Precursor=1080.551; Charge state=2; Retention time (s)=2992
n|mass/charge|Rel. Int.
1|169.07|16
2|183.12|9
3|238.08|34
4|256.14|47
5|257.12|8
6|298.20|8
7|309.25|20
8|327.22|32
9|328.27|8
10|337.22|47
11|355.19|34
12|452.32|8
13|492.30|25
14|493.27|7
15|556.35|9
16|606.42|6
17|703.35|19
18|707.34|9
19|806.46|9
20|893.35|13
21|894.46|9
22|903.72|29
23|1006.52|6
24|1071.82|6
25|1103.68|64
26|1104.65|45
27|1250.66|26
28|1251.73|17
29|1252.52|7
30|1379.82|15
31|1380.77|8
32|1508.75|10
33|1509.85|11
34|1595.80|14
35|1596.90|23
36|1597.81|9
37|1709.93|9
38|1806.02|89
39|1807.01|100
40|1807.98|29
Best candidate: PASVPISEEFPLSVTNPYGR
Reliability: 99%
Calculated mass: 2159.0899 Da; Share of listed intensity explained: 82%; Bonds covered: 15 of 19; Observed mass: 2159.087 Da; Cleavage: one end was not made by the enzyme
Marked peaks: 169.07: b2 | 238.08: b3-18 | 256.14: b3 | 327.22: a4 | 337.22: b4-18 | 355.19: b4 | 452.32: b5 | 492.30: y4 | 493.27: y4 isotope | 606.42: y5 | 707.34: y6 | 806.46: y7 | 893.35: y8 | 894.46: y8 isotope | 903.72: y16^2 | 1006.52: y9 | 1071.82: prec-18^2 | 1103.68: y10 | 1104.65: y10 isotope | 1250.66: y11 | 1251.73: y11 isotope | 1379.82: y12 | 1380.77: y12 isotope | 1508.75: y13 | 1509.85: y13 isotope | 1595.80: y14 | 1806.02: y16 | 1807.01: y16 isotope

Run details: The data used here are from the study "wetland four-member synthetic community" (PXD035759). Conditions of this sample: organism: Ruminiclostridium cellulolyticum + Desulfovibrio vulgaris + Methanospirillum hungatei + Methanosaeta concilii; strain: H10 + Hildenborough + JF-1 + GP6; material: cells (quad-culture cell pellet); medium: modified VM medium with 10 g/L cellulose. Proteolysis was carried out with trypsin. Spectra were acquired by HCD fragmentation; the instrument was LTQ Orbitrap Elite. The fragment scans are low resolution (about ±0.5 m/z).